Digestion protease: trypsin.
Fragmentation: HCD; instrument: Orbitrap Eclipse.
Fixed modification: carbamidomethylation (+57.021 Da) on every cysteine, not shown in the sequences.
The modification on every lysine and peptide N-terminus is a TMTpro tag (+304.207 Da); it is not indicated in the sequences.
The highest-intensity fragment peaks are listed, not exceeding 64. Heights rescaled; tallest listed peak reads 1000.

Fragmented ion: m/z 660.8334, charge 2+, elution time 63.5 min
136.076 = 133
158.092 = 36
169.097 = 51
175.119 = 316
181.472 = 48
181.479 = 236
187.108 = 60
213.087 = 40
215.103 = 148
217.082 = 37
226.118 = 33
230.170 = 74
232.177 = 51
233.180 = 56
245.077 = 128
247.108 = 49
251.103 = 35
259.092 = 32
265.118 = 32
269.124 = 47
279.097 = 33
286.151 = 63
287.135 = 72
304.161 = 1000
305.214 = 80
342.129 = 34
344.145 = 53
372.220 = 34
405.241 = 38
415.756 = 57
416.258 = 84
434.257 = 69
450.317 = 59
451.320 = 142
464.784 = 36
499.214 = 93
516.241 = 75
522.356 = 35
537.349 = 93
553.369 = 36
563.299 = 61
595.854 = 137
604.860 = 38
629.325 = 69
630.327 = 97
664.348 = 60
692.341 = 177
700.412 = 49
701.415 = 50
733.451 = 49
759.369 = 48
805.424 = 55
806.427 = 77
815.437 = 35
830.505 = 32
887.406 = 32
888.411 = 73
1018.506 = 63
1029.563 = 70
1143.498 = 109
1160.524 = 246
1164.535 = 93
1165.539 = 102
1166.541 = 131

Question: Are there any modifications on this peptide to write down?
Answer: Negative.

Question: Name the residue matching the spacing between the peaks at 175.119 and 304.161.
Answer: The match is glutamate (E): gap 129.042, residue mass 129.043.

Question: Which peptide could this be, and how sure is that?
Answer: EEELPDER - 0.99

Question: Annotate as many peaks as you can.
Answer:
y1-NH3	158.092
y1	175.119
y2-H2O	286.151
y2-NH3	287.135
y2	304.161
cleaved tag	305.214
int(PDE)	342.129
b1	434.257
y4-NH3	499.214
y4	516.241
b2	563.299
y5	629.325
a3	664.348
b3	692.341
b4	805.424
y7	887.406

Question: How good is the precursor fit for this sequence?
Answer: The calculated m/z comes out at 660.8338, for an error of -0.5 ppm.